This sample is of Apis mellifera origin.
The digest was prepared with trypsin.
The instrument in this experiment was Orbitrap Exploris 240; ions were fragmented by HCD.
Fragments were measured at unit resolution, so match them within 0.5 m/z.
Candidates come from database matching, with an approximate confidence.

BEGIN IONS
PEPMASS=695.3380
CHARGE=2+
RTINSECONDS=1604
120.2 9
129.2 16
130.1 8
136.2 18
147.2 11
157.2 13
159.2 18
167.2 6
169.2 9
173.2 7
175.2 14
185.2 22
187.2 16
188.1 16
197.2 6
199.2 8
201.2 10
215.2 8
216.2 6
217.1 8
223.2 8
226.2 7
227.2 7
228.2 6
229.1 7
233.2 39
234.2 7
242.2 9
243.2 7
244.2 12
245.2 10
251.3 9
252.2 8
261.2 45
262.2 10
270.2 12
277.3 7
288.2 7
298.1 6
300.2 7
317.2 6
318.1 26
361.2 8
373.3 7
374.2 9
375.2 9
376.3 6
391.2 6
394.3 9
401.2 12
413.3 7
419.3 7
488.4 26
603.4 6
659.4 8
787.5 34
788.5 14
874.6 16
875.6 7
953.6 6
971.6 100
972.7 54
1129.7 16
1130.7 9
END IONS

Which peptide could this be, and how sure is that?
MEGTPSPSDLISR
Certainty: 99%

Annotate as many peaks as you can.
m/z 175.2: y1
m/z 488.4: y4
m/z 787.5: y7
m/z 394.3: y7^2
m/z 874.6: y8
m/z 971.6: y9
m/z 1129.7: y11
m/z 261.2: b2
m/z 318.1: b3
m/z 419.3: b4
m/z 157.2: y1-18
m/z 244.2: y2-18
m/z 953.6: y9-18
m/z 300.2: b3-18
m/z 401.2: b4-18
m/z 233.2: a2
m/z 391.2: a4
m/z 788.5: y7 isotope
m/z 875.6: y8 isotope
m/z 972.7: y9 isotope
m/z 1130.7: y11 isotope

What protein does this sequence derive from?
FAS-associated factor 2 (LOC412414, A0A7M7GTX4), residues 245 to 257.

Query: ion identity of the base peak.
For m/z 971.6, the assignment is y9: the last 9 residues (PSPSDLISR), charge 1+.

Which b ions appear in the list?
b2, b3 and b4.